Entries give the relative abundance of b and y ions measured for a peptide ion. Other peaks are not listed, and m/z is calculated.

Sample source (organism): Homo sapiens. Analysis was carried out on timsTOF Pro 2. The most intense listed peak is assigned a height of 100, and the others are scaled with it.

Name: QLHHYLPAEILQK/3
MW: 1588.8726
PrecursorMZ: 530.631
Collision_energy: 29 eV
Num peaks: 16
351.2133 21 y6++
379.2088 25 b3+
388.2554 31 y3+
396.7112 45 b6++
399.7396 32 y7++
501.3395 25 y4+
516.2678 47 b4+
545.2775 29 b9++
606.3428 34 y10++
630.3821 29 y5+
674.8723 35 y11++
679.3311 31 b5+
701.4192 36 y6+
792.4152 24 b6+
798.4720 100 y7+
1089.5476 21 b9+

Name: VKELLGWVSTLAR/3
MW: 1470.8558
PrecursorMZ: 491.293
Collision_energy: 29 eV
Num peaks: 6
359.2401 65 y3+
460.2878 46 y4+
547.3198 63 y5+
613.8608 53 b11++
646.3882 100 y6+
826.4822 31 b7+

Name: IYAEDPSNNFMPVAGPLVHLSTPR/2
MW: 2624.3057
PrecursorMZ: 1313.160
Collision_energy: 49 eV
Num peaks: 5
573.3355 83 y5+
710.3944 100 y6+
1076.6211 47 y10+
1147.6582 59 y11+
1282.5409 24 b11+

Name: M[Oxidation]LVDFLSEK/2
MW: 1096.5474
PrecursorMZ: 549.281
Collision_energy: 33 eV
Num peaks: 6
261.1267 55 b2+
360.1952 51 b3+
476.2715 80 y4+
822.4066 49 b7+
837.4352 100 y7+
950.5193 24 y8+

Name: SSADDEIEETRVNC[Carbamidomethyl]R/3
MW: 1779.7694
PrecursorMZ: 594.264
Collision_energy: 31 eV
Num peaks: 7
588.7932 36 y9++
605.2049 48 b6+
653.3145 45 y10++
710.8279 52 y11++
768.3414 98 y12++
803.8361 100 b14++
803.8599 57 y13++

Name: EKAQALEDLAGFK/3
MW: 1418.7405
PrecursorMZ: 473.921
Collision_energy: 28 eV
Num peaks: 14
258.1448 70 b2+
294.1812 56 y2+
329.1819 65 b3+
351.2027 72 y3+
422.2398 63 y4+
457.2405 40 b4+
482.2609 4 y9++
528.2776 65 b5+
535.2798 56 b10++
535.3239 47 y5+
641.3617 71 b6+
650.3508 100 y6+
779.3934 86 y7+
885.4312 27 b8+

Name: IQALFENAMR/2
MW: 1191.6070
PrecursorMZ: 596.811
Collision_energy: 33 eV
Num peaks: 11
242.1499 60 b2+
313.1870 45 b3+
426.2711 51 b4+
491.2395 47 y4+
573.3395 42 b5+
620.2820 61 y5+
767.3505 100 y6+
880.4346 45 y7+
887.4622 48 b8+
951.4717 50 y8+
1079.5303 25 y9+

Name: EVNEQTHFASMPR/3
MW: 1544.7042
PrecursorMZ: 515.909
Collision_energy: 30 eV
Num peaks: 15
272.1717 30 y2+
343.1612 27 b3+
403.2122 57 y3+
423.2080 38 y7++
473.7318 35 y8++
490.2442 47 y4+
537.7611 42 y9++
561.2814 100 y5+
572.2569 24 b10++
602.2824 32 y10++
659.3038 58 y11++
708.3497 68 y6+
845.4087 30 y7+
946.4564 28 y8+
1074.5149 30 y9+

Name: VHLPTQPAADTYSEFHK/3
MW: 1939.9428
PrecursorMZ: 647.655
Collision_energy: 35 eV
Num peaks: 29
237.1346 71 b2+
284.1717 36 y2+
350.2187 100 b3+
387.2189 44 b7++
431.2401 33 y3+
456.2165 41 y7++
513.7300 8 y8++
548.3191 70 b5+
549.2485 49 y9++
560.2827 44 y4+
566.2933 33 b11++
633.2935 36 y11++
647.3148 37 y5+
647.8250 55 b12++
676.3777 99 b6+
796.3730 47 y14++
810.3781 78 y6+
829.3965 42 b15++
844.4676 32 b8+
852.9150 92 y15++
911.4258 25 y7+
915.5047 17 b9+
921.4445 31 y16++
1026.4528 31 y8+
1030.5316 35 b10+
1097.4899 37 y9+
1131.5793 36 b11+
1168.5270 39 y10+
1265.5797 35 y11+

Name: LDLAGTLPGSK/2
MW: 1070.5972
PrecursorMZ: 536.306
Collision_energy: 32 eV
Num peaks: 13
229.1183 19 b2+
234.1448 40 y2+
342.2024 16 b3+
388.2191 65 y4+
413.2395 16 b4+
501.3031 22 y5+
571.3086 18 b6+
602.3508 25 y6+
659.3723 100 y7+
684.3926 17 b7+
730.4094 97 y8+
843.4935 35 y9+
958.5204 29 y10+

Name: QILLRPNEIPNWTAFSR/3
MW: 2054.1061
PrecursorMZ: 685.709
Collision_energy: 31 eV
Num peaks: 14
480.2565 32 y4+
489.7432 90 y8++
539.3244 60 b9++
581.3042 64 y5+
624.4191 33 b5+
716.3544 100 y12++
767.3835 76 y6+
794.4050 68 y13++
850.9470 45 y14++
881.4265 51 y7+
907.4890 36 y15++
964.5574 95 b8+
978.4792 64 y8+
1077.6415 45 b9+

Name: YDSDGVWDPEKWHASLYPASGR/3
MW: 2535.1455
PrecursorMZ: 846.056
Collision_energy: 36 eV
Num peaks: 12
481.1565 62 b4+
487.2623 54 y5+
538.1780 49 b5+
637.2464 26 b6+
650.3256 43 y6+
799.9073 74 y14++
808.3442 100 b13++
823.3257 29 b7+
843.8628 48 b14++
850.4418 65 y8+
921.4789 47 y9+
950.4604 54 y16++

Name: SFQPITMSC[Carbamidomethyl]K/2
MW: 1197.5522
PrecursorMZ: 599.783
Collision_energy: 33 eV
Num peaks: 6
394.1755 100 y3+
525.2159 45 y4+
626.2637 57 y5+
805.3913 46 b7+
836.4005 47 y7+
964.4590 80 y8+